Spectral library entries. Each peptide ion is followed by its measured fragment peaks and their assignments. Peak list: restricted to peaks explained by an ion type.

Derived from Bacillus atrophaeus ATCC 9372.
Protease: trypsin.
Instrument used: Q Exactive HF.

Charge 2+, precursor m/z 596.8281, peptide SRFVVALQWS
[
(84.045,8.9) (immonium Q-NH3)
(86.097,70.6) (immonium L/I)
(101.071,10.8) (immonium Q)
(106.050,3.1) (y1)
(120.080,15.6) (immonium F)
(157.133,4.8) (int(AL-CO))
(159.091,100.0) (immonium W)
(185.128,2.5) (int(AL))
(242.149,6.6) (int(LQ))
(274.118,2.8) (y2-H2O)
(292.128,27.9) (y2)
(330.694,7.1) (b6++)
(402.174,8.9) (y3-H2O)
(490.276,6.3) (b4)
(544.307,4.9) (b9++)
(561.348,5.1) (a5)
(589.349,11.9) (b5)
(632.383,5.4) (a6)
(660.381,38.3) (b6)
(703.380,4.8) (y6)
(745.465,10.5) (a7)
(773.464,36.9) (b7)
(802.444,3.6) (y7)
(873.529,26.8) (a8)
(901.522,95.6) (b8)
]
Estimated confidence: 0.99

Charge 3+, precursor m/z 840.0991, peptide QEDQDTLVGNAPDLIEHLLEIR
[
(175.119,17.8) (y1)
(213.086,16.8) (int(PD))
(215.137,12.1) (int(TL))
(230.113,13.1) (a2)
(240.096,10.0) (b2-H2O)
(241.079,9.4) (b2-NH3)
(243.108,12.9) (int(GNA))
(244.092,16.0) (int(DQ))
(258.108,16.0) (b2)
(271.140,11.3) (int(VGN))
(288.203,44.3) (y2)
(312.154,10.1) (int(DTL-H2O))
(326.171,13.4) (int(PDL))
(330.166,11.4) (int(DTL))
(355.123,8.7) (b3-H2O)
(356.107,15.1) (b3-NH3)
(373.134,16.9) (b3)
(390.737,8.4) (y6++)
(417.245,8.7) (y3)
(484.167,11.5) (b4-NH3)
(530.327,27.1) (y4)
(598.208,9.5) (b5-H2O)
(599.196,9.4) (b5-NH3)
(625.859,9.4) (y10++)
(643.414,19.5) (y5)
(674.383,58.7) (y11++)
(699.247,7.9) (b6-H2O)
(700.237,28.1) (b6-NH3)
(709.900,17.2) (y12++)
(710.400,18.2) (y12++ 13C)
(766.916,7.7) (y13++)
(780.475,37.4) (y6)
(786.915,10.3) (y14-NH3++)
(795.444,60.4) (y14++)
(812.337,15.4) (b7-H2O)
(813.328,7.6) (b7-NH3)
(830.347,11.8) (b7)
(834.084,17.7) (precursor-H2O+++)
(844.976,45.7) (y15++)
(901.495,8.4) (y16++)
(902.001,10.3) (y16++ 13C)
(909.513,51.4) (y7)
(911.414,12.3) (b8-H2O)
(912.391,9.8) (b8-NH3)
(952.030,17.3) (y17++)
(1022.608,31.3) (y8)
(1082.479,10.0) (b10-H2O)
(1135.669,16.3) (y9)
(1154.501,11.3) (b11-NH3)
(1250.704,9.7) (y10)
(1347.763,100.0) (y11)
(1418.796,9.8) (y12)
(1589.837,21.8) (y14)
]
Estimated confidence: 0.99

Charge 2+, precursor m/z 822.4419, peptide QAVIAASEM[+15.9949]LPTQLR
[
(172.108,24.0) (a2)
(182.092,21.2) (b2-H2O)
(200.102,71.2) (b2)
(281.160,23.2) (b3-H2O)
(299.170,100.0) (b3)
(395.227,20.9) (b4-NH3)
(412.252,17.3) (b4)
(466.265,21.7) (b5-NH3)
(614.359,76.4) (y5)
(727.455,18.3) (y6)
(1026.551,31.2) (y9-CH4SO)
(1090.546,61.3) (y9)
(1161.579,68.0) (y10)
(1168.624,33.8) (y11-CH4SO)
(1232.629,82.4) (y11)
(1345.708,40.5) (y12)
]
Estimated confidence: 0.99

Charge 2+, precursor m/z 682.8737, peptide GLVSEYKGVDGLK
[
(129.102,41.8) (y1-H2O)
(130.086,20.9) (y1-NH3)
(136.076,8.2) (immonium Y)
(143.118,71.4) (a2)
(147.113,41.3) (y1)
(171.113,100.0) (b2)
(185.164,4.6) (int(LV-CO))
(186.122,8.9) (int(KG))
(187.107,7.7) (int(VS))
(213.160,5.2) (int(LV))
(217.081,7.3) (int(SE))
(260.196,4.8) (y2)
(270.180,16.1) (b3)
(317.218,19.2) (y3)
(357.215,5.3) (b4)
(432.246,7.7) (y4)
(468.241,4.8) (b5-H2O)
(496.257,11.4) (y9-NH3++)
(548.286,31.7) (y10++)
(570.321,6.5) (y6-H2O)
(588.336,38.4) (y6)
(597.825,35.5) (y11++)
(673.859,4.9) (precursor-H2O++)
(716.426,18.3) (y7)
(879.493,35.4) (y8)
(1008.528,11.2) (y9)
(1048.516,7.9) (b10)
(1095.568,50.5) (y10)
(1105.547,5.3) (b11)
(1194.640,18.4) (y11)
(1218.628,4.7) (b12)
]
Estimated confidence: 0.99

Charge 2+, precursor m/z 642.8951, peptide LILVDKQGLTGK
[
(101.071,15.3) (immonium Q)
(129.102,78.2) (y1-H2O)
(147.113,26.9) (y1)
(171.113,10.0) (int(GL))
(185.165,18.5) (int(LV-CO))
(199.180,100.0) (a2)
(204.133,21.9) (y2)
(213.160,13.0) (int(LV))
(227.175,80.0) (b2)
(340.259,36.0) (b3)
(475.283,14.2) (y5)
(529.813,85.2) (y10++)
(586.354,20.3) (y11++)
(731.439,19.8) (y7)
(846.465,49.2) (y8)
(945.529,48.9) (y9)
(1058.614,66.9) (y10)
]
Estimated confidence: 0.99